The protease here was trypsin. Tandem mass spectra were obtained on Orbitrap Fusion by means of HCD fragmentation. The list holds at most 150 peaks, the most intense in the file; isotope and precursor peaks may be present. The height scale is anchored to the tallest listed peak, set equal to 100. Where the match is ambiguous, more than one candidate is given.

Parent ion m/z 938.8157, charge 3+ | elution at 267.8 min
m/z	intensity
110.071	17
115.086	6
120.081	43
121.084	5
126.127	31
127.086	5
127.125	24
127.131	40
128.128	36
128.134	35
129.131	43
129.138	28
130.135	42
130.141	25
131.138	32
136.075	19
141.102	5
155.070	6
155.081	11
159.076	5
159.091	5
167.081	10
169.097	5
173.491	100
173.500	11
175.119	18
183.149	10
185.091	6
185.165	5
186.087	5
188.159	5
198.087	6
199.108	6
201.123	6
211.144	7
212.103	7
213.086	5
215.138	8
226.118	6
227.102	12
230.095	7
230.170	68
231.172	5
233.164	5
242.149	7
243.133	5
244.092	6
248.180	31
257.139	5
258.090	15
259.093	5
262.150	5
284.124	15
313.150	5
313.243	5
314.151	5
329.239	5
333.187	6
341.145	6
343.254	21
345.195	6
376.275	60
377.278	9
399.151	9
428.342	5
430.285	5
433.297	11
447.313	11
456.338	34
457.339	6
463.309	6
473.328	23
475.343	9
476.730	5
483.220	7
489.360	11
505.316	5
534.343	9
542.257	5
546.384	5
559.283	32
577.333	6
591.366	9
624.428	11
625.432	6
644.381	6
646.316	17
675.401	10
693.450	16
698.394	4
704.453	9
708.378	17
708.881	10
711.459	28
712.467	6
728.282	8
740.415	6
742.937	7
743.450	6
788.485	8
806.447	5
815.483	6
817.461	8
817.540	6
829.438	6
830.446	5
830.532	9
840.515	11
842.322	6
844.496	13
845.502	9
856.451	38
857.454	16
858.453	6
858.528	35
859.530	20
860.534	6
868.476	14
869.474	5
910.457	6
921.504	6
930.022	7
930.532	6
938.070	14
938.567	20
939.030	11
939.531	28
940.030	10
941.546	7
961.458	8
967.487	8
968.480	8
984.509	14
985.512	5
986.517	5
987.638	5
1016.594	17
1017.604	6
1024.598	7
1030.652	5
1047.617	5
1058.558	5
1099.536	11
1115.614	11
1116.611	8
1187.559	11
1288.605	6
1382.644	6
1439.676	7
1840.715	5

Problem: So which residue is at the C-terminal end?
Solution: Arginine, symbol R.

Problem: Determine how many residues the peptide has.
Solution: 24 residues in total.

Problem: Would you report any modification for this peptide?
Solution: Yes. On the peptide: a TMT 6/10/11-plex tag on the N-terminus and carbamidomethylation on C8.

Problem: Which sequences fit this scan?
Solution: (+229.16)-LLPASFPC(+57.02)IFGPGEDQPLSPEASR
Assignment confidence: 99%

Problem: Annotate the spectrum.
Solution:
175.119 → y1
262.150 → y2
333.187 → y3
559.283 → y5
646.316 → y6
856.451 → y8
984.509 → y9
1099.536 → y10
1382.644 → y13
1439.676 → y14
343.254 → b1
456.338 → b2
624.428 → b4
711.459 → b5
858.528 → b6
1115.614 → b8
542.257 → y5-17
967.487 → y9-17
693.450 → b5-18
840.515 → b6-18
428.342 → a2
830.532 → a6
212.103 → internal-GPG
284.124 → internal-PGE
341.145 → internal-DQP
399.151 → internal-PGED
120.081 → imm(F)
230.170 → intact tag
126.127 → tag reporter
127.125 → tag reporter
127.131 → tag reporter
128.128 → tag reporter
128.134 → tag reporter
129.131 → tag reporter
129.138 → tag reporter
130.135 → tag reporter
130.141 → tag reporter
131.138 → tag reporter
121.084 → imm(F) isotope
231.172 → intact tag isotope
457.339 → b2 isotope
625.432 → b4 isotope
712.467 → b5 isotope
857.454 → y8 isotope
858.453 → y8 2nd isotope
859.530 → b6 isotope
860.534 → b6 2nd isotope
985.512 → y9 isotope
986.517 → y9 2nd isotope
1116.611 → b8 isotope